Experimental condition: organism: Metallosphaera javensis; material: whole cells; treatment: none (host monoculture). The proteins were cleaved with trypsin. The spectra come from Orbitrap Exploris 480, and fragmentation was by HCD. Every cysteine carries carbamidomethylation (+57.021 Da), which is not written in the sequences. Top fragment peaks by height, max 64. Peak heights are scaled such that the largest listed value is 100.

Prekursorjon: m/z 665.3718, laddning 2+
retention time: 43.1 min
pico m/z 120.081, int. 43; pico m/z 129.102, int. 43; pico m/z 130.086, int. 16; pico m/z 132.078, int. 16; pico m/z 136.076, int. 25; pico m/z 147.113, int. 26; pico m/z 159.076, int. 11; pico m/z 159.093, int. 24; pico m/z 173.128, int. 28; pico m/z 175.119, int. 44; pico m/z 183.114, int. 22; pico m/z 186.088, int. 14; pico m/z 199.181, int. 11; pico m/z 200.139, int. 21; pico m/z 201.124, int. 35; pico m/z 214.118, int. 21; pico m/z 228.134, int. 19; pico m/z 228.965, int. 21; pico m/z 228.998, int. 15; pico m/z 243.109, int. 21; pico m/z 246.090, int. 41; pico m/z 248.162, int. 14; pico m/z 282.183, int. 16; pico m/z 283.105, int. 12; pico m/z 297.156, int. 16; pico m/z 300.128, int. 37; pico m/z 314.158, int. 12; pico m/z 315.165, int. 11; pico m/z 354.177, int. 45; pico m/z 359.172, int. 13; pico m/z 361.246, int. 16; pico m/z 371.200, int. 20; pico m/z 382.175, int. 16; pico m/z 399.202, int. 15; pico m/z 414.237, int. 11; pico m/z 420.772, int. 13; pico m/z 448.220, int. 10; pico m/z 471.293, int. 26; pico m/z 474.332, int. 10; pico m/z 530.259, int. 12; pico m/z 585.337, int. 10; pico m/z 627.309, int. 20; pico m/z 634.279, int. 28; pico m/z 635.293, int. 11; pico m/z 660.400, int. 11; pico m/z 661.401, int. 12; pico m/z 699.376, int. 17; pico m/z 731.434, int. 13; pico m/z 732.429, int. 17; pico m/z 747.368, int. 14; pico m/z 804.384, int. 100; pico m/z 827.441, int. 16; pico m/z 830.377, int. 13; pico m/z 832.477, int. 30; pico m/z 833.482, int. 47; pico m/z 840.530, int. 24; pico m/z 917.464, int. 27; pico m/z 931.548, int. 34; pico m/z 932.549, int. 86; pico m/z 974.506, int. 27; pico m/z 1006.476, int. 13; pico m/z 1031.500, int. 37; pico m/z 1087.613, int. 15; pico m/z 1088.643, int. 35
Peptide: GGQGVVTAGELLTK, probability 99%
Mods: none
Calculated mass: 1328.7300 Da
Precursor error: -0.7 ppm
Share of listed intensity explained: 21%
Residues whose order the peaks leave open: G1-Q3, G9-E10
Matched peaks: 129.102: y1-H2O, 130.086: y1-NH3, 147.113: y1, 243.109: b3, 248.162: y2, 283.105: b4-NH3, 300.128: b4, 361.246: y3, 382.175: b5-NH3, 399.202: b5, 474.332: y4, 660.400: y6, 731.434: y7, 832.477: y8, 931.548: y9
Probable co-eluting peptide: VTVNIGLGESGER (2+), giving 175.119: y1, 201.124: b2, 414.237: b4, 448.220: y4, 634.279: y6, 747.368: y7, 804.384: y8